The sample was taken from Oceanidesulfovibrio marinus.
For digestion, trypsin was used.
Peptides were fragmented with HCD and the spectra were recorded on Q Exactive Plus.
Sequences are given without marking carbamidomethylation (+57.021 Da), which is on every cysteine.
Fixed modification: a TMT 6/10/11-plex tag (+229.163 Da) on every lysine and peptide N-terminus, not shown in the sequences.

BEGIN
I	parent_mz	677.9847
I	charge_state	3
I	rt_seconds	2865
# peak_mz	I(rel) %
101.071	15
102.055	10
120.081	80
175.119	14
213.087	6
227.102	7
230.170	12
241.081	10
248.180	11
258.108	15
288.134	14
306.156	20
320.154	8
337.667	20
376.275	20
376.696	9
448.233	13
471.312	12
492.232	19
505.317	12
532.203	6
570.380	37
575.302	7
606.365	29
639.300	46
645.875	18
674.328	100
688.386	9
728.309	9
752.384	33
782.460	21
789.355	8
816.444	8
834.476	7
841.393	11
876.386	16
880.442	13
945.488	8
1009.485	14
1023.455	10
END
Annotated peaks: y1 (175.119), y3 (448.233), y5 (674.328), y5²⁺ (337.667), y6 (789.355), y7 (876.386), y8 (1023.455), b2 (492.232), b3 (639.300), b4 (752.384), b5 (880.442), b6 (1009.485), b3-CH4SO (575.302), b4-CH4SO (688.386), b5-CH4SO (816.444), b6-CH4SO (945.488), internal DP (213.087), internal PE (227.102), internal QE (258.108), immonium Q (101.071), immonium E (102.055), immonium F (120.081), whole tag (230.170)
Putative IDs: {"M[Oxidation]DFLQEFSDPELCR": 0.99}
Mods: oxidation on M1
Formula: C85[13C]4H135N20[15N]O29S2
Intensity explained: 66%
Backbone bonds with an ion: 10 of 13
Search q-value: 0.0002
Order not shown by the fragments: M1-D2, P10-E11, L12-C13